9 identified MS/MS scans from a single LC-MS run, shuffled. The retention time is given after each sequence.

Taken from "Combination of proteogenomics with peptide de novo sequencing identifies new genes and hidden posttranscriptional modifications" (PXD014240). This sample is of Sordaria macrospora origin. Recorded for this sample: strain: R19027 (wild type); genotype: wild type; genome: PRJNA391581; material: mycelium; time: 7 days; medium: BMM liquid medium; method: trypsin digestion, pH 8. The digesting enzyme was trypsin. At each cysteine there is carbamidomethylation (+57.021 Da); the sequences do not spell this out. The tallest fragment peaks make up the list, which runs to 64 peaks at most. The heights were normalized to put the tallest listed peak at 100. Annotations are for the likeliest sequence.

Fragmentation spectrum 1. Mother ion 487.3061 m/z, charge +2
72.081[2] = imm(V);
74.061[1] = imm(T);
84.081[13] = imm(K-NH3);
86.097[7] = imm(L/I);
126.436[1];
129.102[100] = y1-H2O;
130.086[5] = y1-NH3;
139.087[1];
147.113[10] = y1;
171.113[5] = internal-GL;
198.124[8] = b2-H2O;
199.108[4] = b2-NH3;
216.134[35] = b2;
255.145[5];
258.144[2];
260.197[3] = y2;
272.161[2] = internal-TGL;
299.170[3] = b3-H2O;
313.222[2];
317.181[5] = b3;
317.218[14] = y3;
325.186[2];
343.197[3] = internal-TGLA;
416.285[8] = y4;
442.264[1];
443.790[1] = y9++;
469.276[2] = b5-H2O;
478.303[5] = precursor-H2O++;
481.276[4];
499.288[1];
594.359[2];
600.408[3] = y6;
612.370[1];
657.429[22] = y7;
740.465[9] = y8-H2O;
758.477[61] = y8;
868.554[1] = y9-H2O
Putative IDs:
1. SKTGLAVGLK: very strong
Retention time: 14.1 min

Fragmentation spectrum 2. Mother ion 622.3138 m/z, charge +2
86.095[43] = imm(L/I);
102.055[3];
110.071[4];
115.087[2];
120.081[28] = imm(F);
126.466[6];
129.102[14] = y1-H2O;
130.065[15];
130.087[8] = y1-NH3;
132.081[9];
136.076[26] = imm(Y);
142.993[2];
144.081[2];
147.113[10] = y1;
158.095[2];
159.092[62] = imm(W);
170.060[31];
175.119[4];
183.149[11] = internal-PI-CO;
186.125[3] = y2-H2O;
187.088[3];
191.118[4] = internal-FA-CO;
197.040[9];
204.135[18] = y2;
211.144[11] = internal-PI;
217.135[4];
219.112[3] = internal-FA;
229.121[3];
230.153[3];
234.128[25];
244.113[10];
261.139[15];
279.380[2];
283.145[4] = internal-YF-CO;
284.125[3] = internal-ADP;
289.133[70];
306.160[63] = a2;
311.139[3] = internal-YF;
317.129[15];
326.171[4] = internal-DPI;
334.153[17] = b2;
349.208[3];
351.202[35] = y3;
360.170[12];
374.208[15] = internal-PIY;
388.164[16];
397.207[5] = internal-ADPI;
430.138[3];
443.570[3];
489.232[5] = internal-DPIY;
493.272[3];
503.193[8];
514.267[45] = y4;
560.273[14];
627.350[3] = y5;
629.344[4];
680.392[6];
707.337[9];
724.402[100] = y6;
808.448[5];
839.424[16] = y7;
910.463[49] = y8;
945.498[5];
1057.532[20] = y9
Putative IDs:
1. WFADPIYFGK: very strong
Retention time: 73.5 min

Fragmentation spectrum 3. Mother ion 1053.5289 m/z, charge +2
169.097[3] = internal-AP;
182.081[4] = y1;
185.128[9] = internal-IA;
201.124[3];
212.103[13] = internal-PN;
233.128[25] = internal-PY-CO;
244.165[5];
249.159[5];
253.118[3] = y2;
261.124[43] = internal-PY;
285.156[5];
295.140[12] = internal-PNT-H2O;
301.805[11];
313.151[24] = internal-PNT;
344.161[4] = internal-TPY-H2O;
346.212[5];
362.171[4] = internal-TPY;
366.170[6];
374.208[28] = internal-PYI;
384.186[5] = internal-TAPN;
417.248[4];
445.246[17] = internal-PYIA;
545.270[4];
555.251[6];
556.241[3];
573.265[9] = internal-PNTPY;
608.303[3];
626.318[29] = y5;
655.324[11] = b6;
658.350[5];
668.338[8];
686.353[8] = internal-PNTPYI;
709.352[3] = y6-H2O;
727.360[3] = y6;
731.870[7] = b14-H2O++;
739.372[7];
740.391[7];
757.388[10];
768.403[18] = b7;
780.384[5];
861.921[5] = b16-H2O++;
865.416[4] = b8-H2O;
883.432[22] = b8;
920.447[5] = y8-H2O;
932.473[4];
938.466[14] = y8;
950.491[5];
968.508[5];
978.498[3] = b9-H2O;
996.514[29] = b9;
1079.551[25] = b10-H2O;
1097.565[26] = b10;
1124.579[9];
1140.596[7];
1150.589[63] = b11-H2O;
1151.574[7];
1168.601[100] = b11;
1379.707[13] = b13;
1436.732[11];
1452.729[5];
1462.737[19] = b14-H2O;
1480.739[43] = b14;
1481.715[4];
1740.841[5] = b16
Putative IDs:
1. FAGLEHLDLTAPNTPYIAY: very strong
Retention time: 87.5 min

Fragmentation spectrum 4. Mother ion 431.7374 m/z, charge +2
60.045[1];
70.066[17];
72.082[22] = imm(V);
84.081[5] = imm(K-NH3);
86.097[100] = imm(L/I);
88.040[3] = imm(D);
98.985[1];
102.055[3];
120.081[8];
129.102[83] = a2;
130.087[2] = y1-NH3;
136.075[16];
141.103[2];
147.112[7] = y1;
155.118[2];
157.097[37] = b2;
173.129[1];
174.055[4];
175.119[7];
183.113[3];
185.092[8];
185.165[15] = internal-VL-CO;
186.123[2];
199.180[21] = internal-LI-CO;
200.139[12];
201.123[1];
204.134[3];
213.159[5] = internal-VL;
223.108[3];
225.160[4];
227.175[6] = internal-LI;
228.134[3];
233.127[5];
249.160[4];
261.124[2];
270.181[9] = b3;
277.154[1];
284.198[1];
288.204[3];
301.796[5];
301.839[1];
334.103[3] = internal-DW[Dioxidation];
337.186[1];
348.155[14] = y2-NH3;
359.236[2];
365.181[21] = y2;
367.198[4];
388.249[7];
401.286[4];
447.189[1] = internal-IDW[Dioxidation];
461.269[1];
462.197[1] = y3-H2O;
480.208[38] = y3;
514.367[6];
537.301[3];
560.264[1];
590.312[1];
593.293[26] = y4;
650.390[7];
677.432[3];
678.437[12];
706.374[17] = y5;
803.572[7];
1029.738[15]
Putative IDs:
1. GVLIDW[Dioxidation]K: strong
Retention time: 44.3 min

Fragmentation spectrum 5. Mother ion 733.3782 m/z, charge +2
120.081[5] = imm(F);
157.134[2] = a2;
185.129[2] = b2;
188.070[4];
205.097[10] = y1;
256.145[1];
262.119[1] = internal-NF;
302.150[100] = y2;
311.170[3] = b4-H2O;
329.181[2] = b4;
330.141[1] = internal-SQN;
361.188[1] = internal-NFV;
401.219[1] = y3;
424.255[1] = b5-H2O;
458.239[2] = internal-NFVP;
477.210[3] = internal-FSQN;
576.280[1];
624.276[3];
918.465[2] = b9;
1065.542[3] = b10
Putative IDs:
1. ALGSIFSQNFVPW: very strong
Retention time: 109.8 min

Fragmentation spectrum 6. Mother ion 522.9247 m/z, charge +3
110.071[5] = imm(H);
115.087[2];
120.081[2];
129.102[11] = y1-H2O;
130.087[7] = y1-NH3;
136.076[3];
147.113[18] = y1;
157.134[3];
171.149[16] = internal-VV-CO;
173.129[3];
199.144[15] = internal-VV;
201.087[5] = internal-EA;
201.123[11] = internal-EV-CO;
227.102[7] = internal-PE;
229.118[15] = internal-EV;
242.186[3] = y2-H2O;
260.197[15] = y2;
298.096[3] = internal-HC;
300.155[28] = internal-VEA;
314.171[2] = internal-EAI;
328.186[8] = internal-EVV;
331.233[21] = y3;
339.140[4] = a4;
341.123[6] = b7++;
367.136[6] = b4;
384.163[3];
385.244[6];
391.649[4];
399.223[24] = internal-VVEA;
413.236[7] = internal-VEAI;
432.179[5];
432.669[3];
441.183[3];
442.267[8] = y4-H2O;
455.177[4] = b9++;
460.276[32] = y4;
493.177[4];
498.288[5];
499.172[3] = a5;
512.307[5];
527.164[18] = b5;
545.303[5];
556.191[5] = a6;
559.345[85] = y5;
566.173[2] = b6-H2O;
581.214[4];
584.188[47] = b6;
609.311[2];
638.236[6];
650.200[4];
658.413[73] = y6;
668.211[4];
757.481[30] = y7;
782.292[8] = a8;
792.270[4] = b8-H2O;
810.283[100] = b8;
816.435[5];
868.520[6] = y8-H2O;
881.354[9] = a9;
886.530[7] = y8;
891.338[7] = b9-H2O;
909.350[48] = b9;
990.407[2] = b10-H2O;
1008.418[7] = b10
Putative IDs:
1. GGDHCGPEVVVEAIK: very strong
Retention time: 39.2 min

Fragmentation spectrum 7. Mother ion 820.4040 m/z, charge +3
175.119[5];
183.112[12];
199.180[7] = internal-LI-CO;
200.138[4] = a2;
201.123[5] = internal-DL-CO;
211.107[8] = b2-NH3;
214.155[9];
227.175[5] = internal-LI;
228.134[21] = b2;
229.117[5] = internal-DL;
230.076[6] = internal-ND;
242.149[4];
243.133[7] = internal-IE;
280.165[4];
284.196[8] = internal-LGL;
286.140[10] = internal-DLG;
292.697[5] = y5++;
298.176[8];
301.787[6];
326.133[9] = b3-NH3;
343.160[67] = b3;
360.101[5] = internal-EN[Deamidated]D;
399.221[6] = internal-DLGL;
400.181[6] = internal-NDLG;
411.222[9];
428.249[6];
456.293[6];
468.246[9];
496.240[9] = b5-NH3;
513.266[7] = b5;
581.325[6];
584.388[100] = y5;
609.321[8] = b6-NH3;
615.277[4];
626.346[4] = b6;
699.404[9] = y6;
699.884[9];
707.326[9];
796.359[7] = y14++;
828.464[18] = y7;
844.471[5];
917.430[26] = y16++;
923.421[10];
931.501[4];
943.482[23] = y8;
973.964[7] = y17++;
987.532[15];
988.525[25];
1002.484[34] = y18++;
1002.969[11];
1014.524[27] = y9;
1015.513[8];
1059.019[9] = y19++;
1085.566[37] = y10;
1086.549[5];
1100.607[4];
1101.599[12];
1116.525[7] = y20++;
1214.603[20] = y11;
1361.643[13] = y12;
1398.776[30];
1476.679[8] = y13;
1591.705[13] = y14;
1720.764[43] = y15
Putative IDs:
1. LNDLGLIEN[Deamidated]DFEAADEDPALRK: very strong
Retention time: 73.8 min

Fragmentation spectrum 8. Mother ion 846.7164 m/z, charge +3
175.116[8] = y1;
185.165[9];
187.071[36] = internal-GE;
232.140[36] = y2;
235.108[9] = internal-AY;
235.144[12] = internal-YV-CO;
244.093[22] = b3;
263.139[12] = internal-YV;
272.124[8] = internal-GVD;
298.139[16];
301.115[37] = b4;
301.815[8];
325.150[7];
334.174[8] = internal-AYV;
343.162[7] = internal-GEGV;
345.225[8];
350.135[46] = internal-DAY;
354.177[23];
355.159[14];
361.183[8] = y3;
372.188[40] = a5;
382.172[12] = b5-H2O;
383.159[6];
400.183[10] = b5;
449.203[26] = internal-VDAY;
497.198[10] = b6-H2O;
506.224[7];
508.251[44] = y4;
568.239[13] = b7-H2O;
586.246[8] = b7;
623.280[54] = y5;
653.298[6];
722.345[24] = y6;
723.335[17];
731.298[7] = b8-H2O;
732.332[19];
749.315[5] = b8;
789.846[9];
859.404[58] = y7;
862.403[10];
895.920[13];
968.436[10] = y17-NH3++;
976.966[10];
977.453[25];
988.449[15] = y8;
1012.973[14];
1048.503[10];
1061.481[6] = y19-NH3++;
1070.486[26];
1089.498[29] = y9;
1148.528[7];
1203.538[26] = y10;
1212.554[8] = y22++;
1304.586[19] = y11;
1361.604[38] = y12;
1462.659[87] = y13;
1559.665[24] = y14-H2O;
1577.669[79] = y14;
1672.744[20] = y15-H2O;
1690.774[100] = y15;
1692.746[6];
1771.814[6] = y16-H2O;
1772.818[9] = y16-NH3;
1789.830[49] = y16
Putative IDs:
1. GGEGVDAYVIDTGTNTEHVDFEGR: very strong
Retention time: 55.5 min

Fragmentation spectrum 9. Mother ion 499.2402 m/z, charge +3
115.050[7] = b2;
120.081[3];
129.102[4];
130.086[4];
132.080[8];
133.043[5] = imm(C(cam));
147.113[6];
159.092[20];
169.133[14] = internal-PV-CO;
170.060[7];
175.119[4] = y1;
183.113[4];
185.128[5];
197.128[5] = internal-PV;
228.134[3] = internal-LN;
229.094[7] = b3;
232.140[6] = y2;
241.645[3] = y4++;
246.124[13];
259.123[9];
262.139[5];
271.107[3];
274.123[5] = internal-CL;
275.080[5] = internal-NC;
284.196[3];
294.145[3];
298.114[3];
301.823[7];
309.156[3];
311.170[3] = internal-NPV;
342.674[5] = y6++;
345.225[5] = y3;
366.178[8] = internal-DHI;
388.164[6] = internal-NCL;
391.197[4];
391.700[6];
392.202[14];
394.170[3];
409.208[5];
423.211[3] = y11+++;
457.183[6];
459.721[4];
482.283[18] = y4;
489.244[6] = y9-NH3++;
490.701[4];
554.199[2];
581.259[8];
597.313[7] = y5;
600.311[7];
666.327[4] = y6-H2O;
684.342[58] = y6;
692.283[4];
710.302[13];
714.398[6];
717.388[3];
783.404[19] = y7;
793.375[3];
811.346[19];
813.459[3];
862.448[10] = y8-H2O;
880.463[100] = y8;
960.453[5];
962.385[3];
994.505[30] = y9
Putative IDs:
1. GGNCLNPVSDHIGR: very strong
Retention time: 25.5 min